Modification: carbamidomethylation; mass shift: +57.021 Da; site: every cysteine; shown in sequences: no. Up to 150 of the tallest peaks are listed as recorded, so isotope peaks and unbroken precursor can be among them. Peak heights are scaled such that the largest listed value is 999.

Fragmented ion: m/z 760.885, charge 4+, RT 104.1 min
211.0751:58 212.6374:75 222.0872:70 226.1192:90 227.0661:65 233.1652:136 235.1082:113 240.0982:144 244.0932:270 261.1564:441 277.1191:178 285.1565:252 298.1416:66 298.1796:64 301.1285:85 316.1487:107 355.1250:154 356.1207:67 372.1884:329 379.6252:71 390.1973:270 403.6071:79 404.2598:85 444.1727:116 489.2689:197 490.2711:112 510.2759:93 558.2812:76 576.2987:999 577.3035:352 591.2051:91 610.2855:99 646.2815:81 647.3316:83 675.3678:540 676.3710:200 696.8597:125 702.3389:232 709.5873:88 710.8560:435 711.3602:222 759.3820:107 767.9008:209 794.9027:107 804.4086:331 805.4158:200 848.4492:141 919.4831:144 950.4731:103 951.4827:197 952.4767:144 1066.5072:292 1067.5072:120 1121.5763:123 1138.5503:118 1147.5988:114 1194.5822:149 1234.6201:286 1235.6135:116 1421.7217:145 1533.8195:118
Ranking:
  GNILNQHTLENWLLAEQDFEVSVENK | 0.90
Modifications: none
Monoisotopic mass: 3039.4938 Da
Explained intensity: 67%
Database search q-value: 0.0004
Precursor neutral mass: 3039.511 Da
Order taken from the database: G1-I3, L4-N11, L13-E16, N25-K26
Labelled peaks: [(261.1564, "y(2)"), (390.1973, "y(3)"), (489.2689, "y(4)"), (576.2987, "y(5)"), (675.3678, "y(6)"), (804.4086, "y(7)"), (951.4827, "y(8)"), (1066.5072, "y(9)"), (1194.5822, "y(10)"), (285.1565, "b(3)"), (1234.6201, "b(11)"), (710.8560, "b(12)++"), (372.1884, "y(3)-H2O"), (558.2812, "y(5)-H2O"), (702.3389, "b(12)-NH3++"), (244.0932, "int EN"), (277.1191, "int FE"), (298.1416, "int EVS-H2O"), (301.1285, "int NW"), (316.1487, "int EVS"), (444.1727, "int AEQD"), (490.2711, "y(4) M+1"), (577.3035, "y(5) M+1"), (676.3710, "y(6) M+1"), (711.3602, "b(12)++ M+1"), (805.4158, "y(7) M+1"), (1067.5072, "y(9) M+1"), (1235.6135, "b(11) M+1")]

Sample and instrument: Enzyme: trypsin. The data were collected using HCD fragmentation.